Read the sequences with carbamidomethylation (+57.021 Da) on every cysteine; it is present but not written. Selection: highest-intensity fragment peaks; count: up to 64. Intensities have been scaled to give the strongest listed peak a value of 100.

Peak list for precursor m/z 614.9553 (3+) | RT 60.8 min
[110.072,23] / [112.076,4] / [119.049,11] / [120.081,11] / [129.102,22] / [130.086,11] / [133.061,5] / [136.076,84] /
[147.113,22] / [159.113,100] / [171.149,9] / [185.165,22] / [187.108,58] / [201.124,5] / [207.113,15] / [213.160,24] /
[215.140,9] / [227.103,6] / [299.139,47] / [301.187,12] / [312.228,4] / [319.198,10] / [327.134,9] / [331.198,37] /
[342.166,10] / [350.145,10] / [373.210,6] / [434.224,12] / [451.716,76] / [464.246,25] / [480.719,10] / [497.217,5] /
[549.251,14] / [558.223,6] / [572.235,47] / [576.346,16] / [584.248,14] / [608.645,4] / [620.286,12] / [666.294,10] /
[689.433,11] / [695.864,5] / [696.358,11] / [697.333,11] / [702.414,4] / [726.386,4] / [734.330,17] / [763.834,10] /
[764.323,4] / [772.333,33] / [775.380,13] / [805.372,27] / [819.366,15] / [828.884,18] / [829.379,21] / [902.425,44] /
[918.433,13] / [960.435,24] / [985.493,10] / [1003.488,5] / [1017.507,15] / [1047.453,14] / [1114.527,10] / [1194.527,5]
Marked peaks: 147.113 is y1 +K | 319.198 is y3 +TA | 434.224 is y4 +D | 549.251 is y5 +N[Deamidated] | 620.286 is y6 +A | 734.330 is y7 +N | 960.435 is y9 +PE | 480.719 is y9(2+) | 1047.453 is y10 +S | 1194.527 is y11 +F | 666.294 is y12(2+) +H | 772.333 is y14(2+) +PD | 828.884 is y15(2+) +L | 187.108 is b2 +SV | 129.102 is y1-H2O | 130.086 is y1-NH3 | 201.124 is y2-NH3 | 301.187 is y3-H2O | 763.834 is y14-NH3(2+) | 159.113 is a2 | 350.145 is int. PDH | 497.217 is int. PDHF | 584.248 is int. PDHFS | 110.072 is Imm-H | 120.081 is Imm-F | 829.379 is y15(2+) isotope
Possible identities: {"SVLPDHFSPENAN[Deamidated]DTAK": 0.99}
PTMs: deamidation on N13
Elemental formula: C79H119N21O30
Precursor mass error: +0.5 ppm
Source protein: VPS35 endosomal protein-sorting factor-like (VPS35L, Q7Z3J2)
Residues: 258-274
Precursor neutral mass: 1841.844 Da
Order not shown by the fragments: S1-V2, P4-D5, P9-E10, T15-A16

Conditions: Material from Homo sapiens was analysed. The sample: method: Q Exactive, LC-MS/MS. The sample was digested using trypsin. The fragments were produced by HCD.